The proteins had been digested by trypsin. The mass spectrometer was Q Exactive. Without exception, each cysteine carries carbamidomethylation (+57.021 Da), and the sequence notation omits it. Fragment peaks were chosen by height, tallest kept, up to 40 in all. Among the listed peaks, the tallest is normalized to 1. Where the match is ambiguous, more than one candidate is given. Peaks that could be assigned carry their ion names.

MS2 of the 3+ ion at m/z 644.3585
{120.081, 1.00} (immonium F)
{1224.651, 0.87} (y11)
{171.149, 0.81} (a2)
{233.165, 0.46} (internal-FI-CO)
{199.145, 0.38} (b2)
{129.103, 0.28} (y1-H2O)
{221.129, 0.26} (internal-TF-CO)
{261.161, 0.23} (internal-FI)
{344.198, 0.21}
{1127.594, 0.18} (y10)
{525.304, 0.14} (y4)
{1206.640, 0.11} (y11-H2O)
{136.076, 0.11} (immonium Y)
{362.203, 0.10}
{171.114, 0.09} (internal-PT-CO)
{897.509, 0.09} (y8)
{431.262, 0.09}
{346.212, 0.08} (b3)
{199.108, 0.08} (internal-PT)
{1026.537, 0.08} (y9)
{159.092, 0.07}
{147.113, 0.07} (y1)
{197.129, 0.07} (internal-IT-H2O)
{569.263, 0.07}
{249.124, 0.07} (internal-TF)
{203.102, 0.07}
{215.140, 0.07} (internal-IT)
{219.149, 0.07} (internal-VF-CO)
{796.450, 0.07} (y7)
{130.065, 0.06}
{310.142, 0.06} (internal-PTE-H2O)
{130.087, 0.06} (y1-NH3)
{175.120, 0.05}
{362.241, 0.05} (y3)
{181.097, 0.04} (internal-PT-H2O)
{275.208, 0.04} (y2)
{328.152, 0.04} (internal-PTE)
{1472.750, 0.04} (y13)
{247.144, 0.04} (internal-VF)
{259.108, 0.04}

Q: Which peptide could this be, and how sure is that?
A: VVFITFPTETGTIYSKK
Assignment confidence: 99%

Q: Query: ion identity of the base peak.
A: m/z 120.081, ion immonium F, the immonium ion of phenylalanine.

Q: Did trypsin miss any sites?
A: After K16; 1 in total.

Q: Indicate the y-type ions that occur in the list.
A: y1, y2, y3, y4, y7, y8, y9, y10, y11 and y13.